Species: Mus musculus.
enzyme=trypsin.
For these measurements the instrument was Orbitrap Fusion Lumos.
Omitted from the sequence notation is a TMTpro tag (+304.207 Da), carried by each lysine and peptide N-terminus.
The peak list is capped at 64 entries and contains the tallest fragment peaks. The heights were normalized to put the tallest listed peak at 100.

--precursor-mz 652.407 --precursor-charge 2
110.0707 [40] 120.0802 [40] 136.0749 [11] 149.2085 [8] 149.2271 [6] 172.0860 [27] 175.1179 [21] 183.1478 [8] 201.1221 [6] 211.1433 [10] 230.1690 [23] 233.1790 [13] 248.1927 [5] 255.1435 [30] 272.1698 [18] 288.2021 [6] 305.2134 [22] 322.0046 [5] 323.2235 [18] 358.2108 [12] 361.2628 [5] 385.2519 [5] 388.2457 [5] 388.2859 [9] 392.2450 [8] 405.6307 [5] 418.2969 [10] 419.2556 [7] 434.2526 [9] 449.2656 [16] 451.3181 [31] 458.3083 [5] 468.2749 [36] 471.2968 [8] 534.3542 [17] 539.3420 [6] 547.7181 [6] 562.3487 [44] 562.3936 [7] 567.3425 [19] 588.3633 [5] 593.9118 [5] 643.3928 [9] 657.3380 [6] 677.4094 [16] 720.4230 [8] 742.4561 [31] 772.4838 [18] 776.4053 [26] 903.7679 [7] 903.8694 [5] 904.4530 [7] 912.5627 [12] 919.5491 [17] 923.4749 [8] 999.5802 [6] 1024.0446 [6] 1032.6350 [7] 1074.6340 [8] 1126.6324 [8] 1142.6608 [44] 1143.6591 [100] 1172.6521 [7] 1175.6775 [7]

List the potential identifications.
SGIPIFLPR
Match confidence: confident
Next best: none found

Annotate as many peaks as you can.
b3 562.35
imm(F) 120.08
y6 742.46
y2-17 255.14
whole tag 305.21
y1 175.12
y2 272.17
b5 772.48
b6 919.55
a3 534.35
b2 449.27
y8 912.56
int. PIF 358.21
p-18(2+) 643.39
b1 392.25
int. IPIF 471.30
b7 1032.64
y3 385.25